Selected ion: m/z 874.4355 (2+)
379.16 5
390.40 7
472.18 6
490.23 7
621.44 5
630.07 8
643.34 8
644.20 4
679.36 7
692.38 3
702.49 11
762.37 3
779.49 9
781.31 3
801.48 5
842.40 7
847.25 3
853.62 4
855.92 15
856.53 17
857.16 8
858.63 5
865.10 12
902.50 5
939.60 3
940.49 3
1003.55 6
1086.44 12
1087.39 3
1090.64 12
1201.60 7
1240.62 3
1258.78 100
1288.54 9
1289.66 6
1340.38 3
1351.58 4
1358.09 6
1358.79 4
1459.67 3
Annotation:
390.40 → y4
702.49 → y7
801.48 → y8
902.50 → y9
1003.55 → y10
1090.64 → y11
1258.78 → y13
630.07 → y13++
679.36 → y14++
490.23 → b5
1358.79 → b14
1240.62 → y13-H2O
472.18 → b5-H2O
Proposed sequence: SMGDVPASTTVQALSAGR
Assignment confidence: 90%
Error: -0.3 ppm
Share of listed intensity explained: 51%
Bonds covered: 8 of 17
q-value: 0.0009
Neutral mass: 1746.856 Da

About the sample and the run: Conditions of this sample: organism: Thraustochytrium sp; strain: ATCC 26185; material: cells; treatment: NaCl 0 g/L. For digestion, trypsin was used. Peptide fragmentation: CID. Fragments were measured at unit resolution, so match them within 0.5 m/z.